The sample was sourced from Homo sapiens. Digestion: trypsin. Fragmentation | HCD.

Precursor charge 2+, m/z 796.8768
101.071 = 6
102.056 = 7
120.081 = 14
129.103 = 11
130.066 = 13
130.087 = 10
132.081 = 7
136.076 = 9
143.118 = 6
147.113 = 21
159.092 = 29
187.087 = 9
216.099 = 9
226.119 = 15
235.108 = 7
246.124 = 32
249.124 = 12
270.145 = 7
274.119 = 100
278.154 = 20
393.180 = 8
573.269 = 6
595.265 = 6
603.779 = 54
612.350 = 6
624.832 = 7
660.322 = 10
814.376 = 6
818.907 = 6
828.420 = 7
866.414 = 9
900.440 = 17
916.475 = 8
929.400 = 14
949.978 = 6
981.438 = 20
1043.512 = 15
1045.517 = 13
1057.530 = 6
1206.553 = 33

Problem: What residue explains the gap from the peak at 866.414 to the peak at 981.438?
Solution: Delta = 115.024; match: asparagine (N) with deamidation (residue mass 115.027).

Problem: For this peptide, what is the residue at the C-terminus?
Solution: K, lysine.

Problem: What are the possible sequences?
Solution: SWLPQN(deam)C(cam)TLVDMK 0.98

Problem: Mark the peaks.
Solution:
- 101.071: immonium Q
- 129.103: y1-H2O
- 130.087: y1-NH3
- 147.113: y1
- 159.092: immonium W
- 226.119: int PQ
- 246.124: a2
- 274.119: b2
- 278.154: y2
- 393.180: y3
- 595.265: y10-NH3 2+
- 603.779: y10 2+
- 660.322: y11 2+
- 866.414: y7
- 981.438: y8
- 1206.553: y10